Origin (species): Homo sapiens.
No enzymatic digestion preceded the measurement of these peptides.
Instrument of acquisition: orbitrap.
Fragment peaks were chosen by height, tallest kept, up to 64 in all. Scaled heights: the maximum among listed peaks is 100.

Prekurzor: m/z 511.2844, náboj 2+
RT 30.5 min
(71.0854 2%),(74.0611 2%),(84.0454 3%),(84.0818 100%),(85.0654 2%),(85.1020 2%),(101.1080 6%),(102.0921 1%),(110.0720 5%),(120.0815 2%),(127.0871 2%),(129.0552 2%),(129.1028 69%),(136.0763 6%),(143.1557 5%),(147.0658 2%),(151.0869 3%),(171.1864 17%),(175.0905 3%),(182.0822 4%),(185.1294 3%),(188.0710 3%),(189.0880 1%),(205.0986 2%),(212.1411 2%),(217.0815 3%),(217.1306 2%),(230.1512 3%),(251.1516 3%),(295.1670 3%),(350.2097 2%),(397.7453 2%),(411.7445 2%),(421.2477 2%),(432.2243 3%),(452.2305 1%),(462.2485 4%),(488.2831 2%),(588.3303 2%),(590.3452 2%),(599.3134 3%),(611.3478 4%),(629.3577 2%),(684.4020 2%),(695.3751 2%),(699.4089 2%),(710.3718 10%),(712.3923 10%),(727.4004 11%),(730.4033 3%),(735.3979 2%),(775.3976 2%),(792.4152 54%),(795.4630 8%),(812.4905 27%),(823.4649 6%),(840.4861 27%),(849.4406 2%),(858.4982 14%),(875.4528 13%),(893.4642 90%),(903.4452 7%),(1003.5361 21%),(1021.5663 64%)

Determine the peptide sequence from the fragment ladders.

Neutral precursor mass: 1020.554 Da, from m/z 511.2844 at charge 2+.

With water plus a proton (19.018) as the starting point, the y ladder from the C-terminus reads:
y1 182.0822: +163.0644 = Y
y2 295.1670: +113.0848 = L/I
y3 432.2243: +137.0573 = H
y4 588.3303: +156.1060 = R
y5 735.3979: +147.0676 = F
y6 792.4152: +57.0173 = G
y7 893.4642: +101.0490 = T
The whole peptide (MH+) lies 128.10 above the last y ion, matching K

b ions read from the N-terminal end; the starting point is a proton (1.007):
b2 230.1512: +229.1439 = maybe K + T; order not shown
b(n) 590.3452: +360.1940 = a stretch that the mass alone does not identify
b(n) 727.4004: +137.0552 = H
b(n) 840.4861: +113.0857 = L/I
MH+ minus water minus the last b ion: 163.06 = Y

The peptide that matches is KTGFRHLY, with a calculated mass of 1020.550 Da. The masses do not tell L from I, so that choice is not read from the ladders.

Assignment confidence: 0.99
What each peak is: imm T at 74.0611, imm K-NH3 at 84.0818, a1 at 101.1080, imm H at 110.0720, imm F at 120.0815, imm Y at 136.0763, y1 at 182.0822, b2-H2O at 212.1411, b2 at 230.1512, y2 at 295.1670, b7-H2O^2 at 411.7445, y3 at 432.2243, int TGFR at 462.2485, y4 at 588.3303, b5 at 590.3452, a6 at 699.4089, b6-NH3 at 710.3718, b6 at 727.4004, y5 at 735.3979, y6-NH3 at 775.3976, y6 at 792.4152, a7 at 812.4905, b7-NH3 at 823.4649, b7 at 840.4861, y7-H2O at 875.4528, y7 at 893.4642, precursor at 1021.5663